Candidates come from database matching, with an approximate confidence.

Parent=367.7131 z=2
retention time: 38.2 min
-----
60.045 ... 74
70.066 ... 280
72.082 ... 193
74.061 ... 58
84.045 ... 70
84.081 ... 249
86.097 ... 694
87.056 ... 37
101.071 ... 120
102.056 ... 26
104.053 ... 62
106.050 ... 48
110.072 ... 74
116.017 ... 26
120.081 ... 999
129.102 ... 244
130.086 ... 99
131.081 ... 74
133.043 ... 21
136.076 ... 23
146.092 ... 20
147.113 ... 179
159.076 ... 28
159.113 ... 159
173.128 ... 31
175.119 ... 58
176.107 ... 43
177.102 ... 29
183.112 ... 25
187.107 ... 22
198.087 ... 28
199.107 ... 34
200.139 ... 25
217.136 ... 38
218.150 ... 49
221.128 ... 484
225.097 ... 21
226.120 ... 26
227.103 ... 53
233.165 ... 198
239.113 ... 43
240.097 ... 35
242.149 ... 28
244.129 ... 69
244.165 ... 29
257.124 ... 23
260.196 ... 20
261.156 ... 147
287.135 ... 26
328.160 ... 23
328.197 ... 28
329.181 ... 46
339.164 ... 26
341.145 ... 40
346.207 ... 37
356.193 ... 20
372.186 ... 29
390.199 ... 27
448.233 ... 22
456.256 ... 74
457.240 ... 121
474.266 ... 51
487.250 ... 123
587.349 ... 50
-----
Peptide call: IFAQGAK
How sure: weak
Precursor neutral mass: 733.412 Da
Assignments:
-----
60.045 ... 74 (unknown)
70.066 ... 280 (unknown)
72.082 ... 193 (unknown)
74.061 ... 58 (unknown)
84.045 ... 70 (Imm-Q-NH3)
84.081 ... 249 (Imm-K-NH3)
86.097 ... 694 (Imm-L/I)
87.056 ... 37 (unknown)
101.071 ... 120 (Imm-Q)
102.056 ... 26 (unknown)
104.053 ... 62 (unknown)
106.050 ... 48 (unknown)
110.072 ... 74 (unknown)
116.017 ... 26 (unknown)
120.081 ... 999 (Imm-F)
129.102 ... 244 (y1-H2O)
130.086 ... 99 (y1-NH3)
131.081 ... 74 (unknown)
133.043 ... 21 (unknown)
136.076 ... 23 (unknown)
146.092 ... 20 (unknown)
147.113 ... 179 (y1)
159.076 ... 28 (unknown)
159.113 ... 159 (unknown)
173.128 ... 31 (unknown)
175.119 ... 58 (unknown)
176.107 ... 43 (unknown)
177.102 ... 29 (unknown)
183.112 ... 25 (unknown)
187.107 ... 22 (unknown)
198.087 ... 28 (unknown)
199.107 ... 34 (unknown)
200.139 ... 25 (y2-H2O)
217.136 ... 38 (unknown)
218.150 ... 49 (y2)
221.128 ... 484 (unknown)
225.097 ... 21 (unknown)
226.120 ... 26 (unknown)
227.103 ... 53 (unknown)
233.165 ... 198 (a2)
239.113 ... 43 (unknown)
240.097 ... 35 (unknown)
242.149 ... 28 (unknown)
244.129 ... 69 (unknown)
244.165 ... 29 (unknown)
257.124 ... 23 (internal-AQG)
260.196 ... 20 (unknown)
261.156 ... 147 (b2)
287.135 ... 26 (unknown)
328.160 ... 23 (internal-AQGA)
328.197 ... 28 (unknown)
329.181 ... 46 (unknown)
339.164 ... 26 (unknown)
341.145 ... 40 (unknown)
346.207 ... 37 (unknown)
356.193 ... 20 (unknown)
372.186 ... 29 (unknown)
390.199 ... 27 (unknown)
448.233 ... 22 (unknown)
456.256 ... 74 (unknown)
457.240 ... 121 (y5-NH3)
474.266 ... 51 (y5)
487.250 ... 123 (unknown)
587.349 ... 50 (unknown)
-----

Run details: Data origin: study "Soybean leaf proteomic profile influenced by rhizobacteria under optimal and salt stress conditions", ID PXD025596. Sampled organism(s): Glycine max. Conditions of this sample: material: leaf; setting: growth chamber, vermiculite; time: 28 days after planting. Protease: trypsin. The spectra were recorded on Q Exactive HF.